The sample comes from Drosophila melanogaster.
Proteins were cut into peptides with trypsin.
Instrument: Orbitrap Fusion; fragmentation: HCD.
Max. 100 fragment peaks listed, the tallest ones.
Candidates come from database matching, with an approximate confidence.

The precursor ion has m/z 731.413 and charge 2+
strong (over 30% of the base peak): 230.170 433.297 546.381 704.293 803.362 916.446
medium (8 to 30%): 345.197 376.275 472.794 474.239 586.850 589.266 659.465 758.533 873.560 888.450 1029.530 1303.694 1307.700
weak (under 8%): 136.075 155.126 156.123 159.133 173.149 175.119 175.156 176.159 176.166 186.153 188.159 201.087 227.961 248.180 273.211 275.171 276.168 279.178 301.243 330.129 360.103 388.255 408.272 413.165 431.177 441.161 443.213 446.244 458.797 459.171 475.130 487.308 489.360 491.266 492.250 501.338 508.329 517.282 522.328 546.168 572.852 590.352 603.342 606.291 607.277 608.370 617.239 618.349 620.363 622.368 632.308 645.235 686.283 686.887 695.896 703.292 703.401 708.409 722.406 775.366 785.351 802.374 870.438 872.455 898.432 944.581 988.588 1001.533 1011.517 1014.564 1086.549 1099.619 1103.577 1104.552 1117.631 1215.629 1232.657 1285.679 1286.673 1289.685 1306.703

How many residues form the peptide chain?
The peptide has 9 residues.

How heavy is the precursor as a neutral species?
A neutral mass of 1460.811 Da follows from (m/z − 1.00728) × 2.

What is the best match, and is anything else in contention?
- [TMT6plex]-DEDDVIIGK[TMT6plex] (99%)

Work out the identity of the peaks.
704.29,b4
803.36,b5
230.17,tag ion
916.45,b6
433.30,y2
546.38,y3
589.27,b3
659.47,y4
758.53,y5
376.28,y1
1029.53,b7
345.20,b1
873.56,y6
474.24,b2
888.45,a6
775.37,a5
446.24,a2
1117.63,y8
988.59,y7
722.41,parent-18^2
1086.55,b8
1001.53,a7
686.28,b4-18
360.10,int EDD
459.17,int EDDV
898.43,b6-18
330.13,int DDV
443.21,int DDVI
785.35,b5-18
1011.52,b7-18
1099.62,y8-18

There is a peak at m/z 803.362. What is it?
The annotation at m/z 803.362 is b5, which stands for the first 5 residues (DEDDV), charge 1+.

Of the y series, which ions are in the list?
y1, y2, y3, y4, y5, y6, y7 and y8.

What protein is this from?
Actin-related protein 2/3 complex subunit 2 (Arpc2, Q9VIM5), residues 171 to 179.

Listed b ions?
b1, b2, b3, b4, b5, b6, b7 and b8.